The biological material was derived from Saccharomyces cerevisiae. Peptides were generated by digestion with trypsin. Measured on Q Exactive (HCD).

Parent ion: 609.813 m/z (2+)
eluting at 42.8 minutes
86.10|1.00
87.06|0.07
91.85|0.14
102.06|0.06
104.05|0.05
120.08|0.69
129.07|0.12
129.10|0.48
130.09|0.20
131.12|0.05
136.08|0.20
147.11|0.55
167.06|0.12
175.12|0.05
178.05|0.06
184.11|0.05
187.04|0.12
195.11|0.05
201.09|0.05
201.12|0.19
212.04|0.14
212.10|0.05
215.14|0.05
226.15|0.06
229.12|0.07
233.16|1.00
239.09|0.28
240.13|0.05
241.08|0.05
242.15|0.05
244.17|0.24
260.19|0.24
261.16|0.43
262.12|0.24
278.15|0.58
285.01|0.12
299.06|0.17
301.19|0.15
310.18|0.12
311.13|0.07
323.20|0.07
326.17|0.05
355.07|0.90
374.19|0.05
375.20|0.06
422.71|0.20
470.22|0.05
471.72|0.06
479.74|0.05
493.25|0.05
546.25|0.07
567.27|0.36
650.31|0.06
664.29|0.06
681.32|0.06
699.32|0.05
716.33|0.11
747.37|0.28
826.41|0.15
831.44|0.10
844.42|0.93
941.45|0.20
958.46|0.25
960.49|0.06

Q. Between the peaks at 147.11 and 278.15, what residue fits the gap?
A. Observed 131.04, residue mass 131.04, matched to methionine (M).

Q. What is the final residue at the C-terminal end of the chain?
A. Lysine, symbol K.

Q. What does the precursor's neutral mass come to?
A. Result 1217.611 Da; calc: (m/z − 1.00728) × 2.

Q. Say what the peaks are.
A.
immonium L/I	86.10
immonium N	87.06
immonium E	102.06
immonium M	104.05
immonium F	120.08
y1-H2O	129.10
y1-NH3	130.09
y1	147.11
NP-CO internal	184.11
PP internal	195.11
NP internal	212.10
PK internal	226.15
a2	233.16
b2	261.16
FN internal	262.12
y2	278.15
PPK internal	323.20
y6²⁺	374.19
b3	375.20
y7²⁺	422.71
PKED internal	470.22
y8²⁺	479.74
PPKED internal	567.27
y5	650.31
y6	747.37
y7-H2O	826.41
y7	844.42
y8-NH3	941.45
y8	958.46

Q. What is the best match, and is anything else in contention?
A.
- IFNPPKEDMK - 99%

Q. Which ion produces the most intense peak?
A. Peak m/z 233.16 -> a2: the first 2 residues (IF), charge 1+, minus CO.